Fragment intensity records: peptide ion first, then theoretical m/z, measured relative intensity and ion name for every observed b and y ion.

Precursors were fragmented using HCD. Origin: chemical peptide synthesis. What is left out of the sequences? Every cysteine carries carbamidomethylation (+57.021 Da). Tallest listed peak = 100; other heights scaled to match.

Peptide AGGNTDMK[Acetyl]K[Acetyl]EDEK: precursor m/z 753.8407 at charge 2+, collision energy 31
peak 129.066 13 "b2"
peak 147.113 22 "y1"
peak 186.087 12 "b3"
peak 276.155 47 "y2"
peak 300.130 23 "b4"
peak 391.182 37 "y3"
peak 401.178 10 "b5"
peak 496.242 4 "y7^2"
peak 516.205 13 "b6"
peak 520.225 49 "y4"
peak 604.279 3 "y9^2"
peak 647.245 7 "b7"
peak 690.330 97 "y5"
peak 718.322 3 "y12^2"
peak 817.351 4 "b8"
peak 860.436 93 "y6"
peak 991.477 74 "y7"
peak 1106.503 100 "y8"
peak 1207.551 55 "y9"

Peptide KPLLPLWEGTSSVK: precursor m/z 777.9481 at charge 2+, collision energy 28
peak 147.113 7 "y1"
peak 226.155 14 "b2"
peak 246.181 3 "y2"
peak 333.213 2 "y3"
peak 339.239 15 "b3"
peak 420.245 2 "y4"
peak 452.323 63 "b4"
peak 521.293 1 "y5"
peak 549.376 1 "b5"
peak 552.290 4 "y10^2"
peak 578.314 7 "y6"
peak 608.832 3 "y11^2"
peak 662.460 3 "b6"
peak 704.895 1 "b13^2"
peak 707.357 5 "y7"
peak 713.901 17 "y13^2"
peak 848.539 3 "b7"
peak 893.436 7 "y8"
peak 977.582 3 "b8"
peak 1006.520 3 "y9"
peak 1103.573 100 "y10"
peak 1135.651 1 "b10"
peak 1216.657 14 "y11"
peak 1309.715 3 "b12"
peak 1329.741 11 "y12"
peak 1408.783 5 "b13"
peak 1426.794 13 "y13"

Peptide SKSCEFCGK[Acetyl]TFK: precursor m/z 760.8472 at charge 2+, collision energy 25
peak 147.113 13 "y1"
peak 216.134 48 "b2"
peak 294.181 8 "y2"
peak 303.166 7 "b3"
peak 395.229 14 "y3"
peak 592.240 7 "b5"
peak 622.356 14 "y5"
peak 717.331 16 "y11^2"
peak 739.308 6 "b6"
peak 782.387 21 "y6"
peak 929.455 34 "y7"
peak 1058.498 16 "y8"
peak 1126.466 6 "b9"
peak 1218.528 23 "y9"
peak 1227.513 5 "b10"
peak 1305.560 100 "y10"

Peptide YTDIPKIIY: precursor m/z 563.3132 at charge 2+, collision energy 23
peak 182.081 75 "y1"
peak 265.118 47 "b2"
peak 295.165 14 "y2"
peak 380.145 42 "b3"
peak 416.234 5 "b7^2"
peak 472.776 10 "b8^2"
peak 493.229 21 "b4"
peak 536.344 2 "y4"
peak 590.282 1 "b5"
peak 633.397 100 "y5"
peak 718.377 3 "b6"
peak 746.481 13 "y6"
peak 831.461 48 "b7"
peak 861.508 79 "y7"
peak 944.545 90 "b8"
peak 962.556 21 "y8"

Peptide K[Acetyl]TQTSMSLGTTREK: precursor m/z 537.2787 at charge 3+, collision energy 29
peak 147.113 7 "y1"
peak 272.160 25 "b2"
peak 276.155 1 "y2"
peak 317.680 5 "y5^2"
peak 346.190 17 "y6^2"
peak 400.219 5 "b3"
peak 402.732 12 "y7^2"
peak 403.689 7 "b7^2"
peak 432.257 1 "y3"
peak 446.248 12 "y8^2"
peak 501.267 8 "b4"
peak 511.769 6 "y9^2"
peak 533.304 12 "y4"
peak 555.285 13 "y10^2"
peak 588.299 12 "b5"
peak 605.808 28 "y11^2"
peak 634.352 17 "y5"
peak 669.838 59 "y12^2"
peak 691.373 100 "y6"
peak 719.339 5 "b6"
peak 720.362 50 "y13^2"
peak 804.457 19 "y7"
peak 806.371 9 "b7"
peak 891.489 24 "y8"
peak 1022.530 6 "y9"
peak 1109.562 7 "y10"
peak 1210.610 5 "y11"

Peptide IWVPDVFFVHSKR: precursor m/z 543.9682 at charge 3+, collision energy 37
peak 175.119 32 "y1"
peak 264.156 5 "y4^2"
peak 300.171 100 "b2"
peak 303.214 6 "y2"
peak 387.224 9 "y6^2"
peak 390.246 25 "y3"
peak 399.239 2 "b3"
peak 460.759 16 "y7^2"
peak 510.293 30 "y8^2"
peak 527.305 57 "y4"
peak 567.806 13 "y9^2"
peak 616.333 56 "y10^2"
peak 626.373 52 "y5"
peak 665.867 6 "y11^2"
peak 773.442 76 "y6"
peak 920.510 79 "y7"
peak 1019.578 25 "y8"
peak 1134.605 35 "y9"
peak 1231.658 22 "y10"

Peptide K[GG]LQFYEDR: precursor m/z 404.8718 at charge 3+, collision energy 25
peak 175.119 18 "y1"
peak 178.618 2 "b2^2"
peak 242.648 5 "b3^2"
peak 290.146 26 "y2"
peak 291.630 15 "y4^2"
peak 356.229 38 "b2"
peak 365.164 7 "y5^2"
peak 419.188 87 "y3"
peak 484.288 46 "b3"
peak 582.252 84 "y4"
peak 631.356 31 "b4"
peak 729.320 100 "y5"
peak 794.420 1 "b5"
peak 857.379 7 "y6"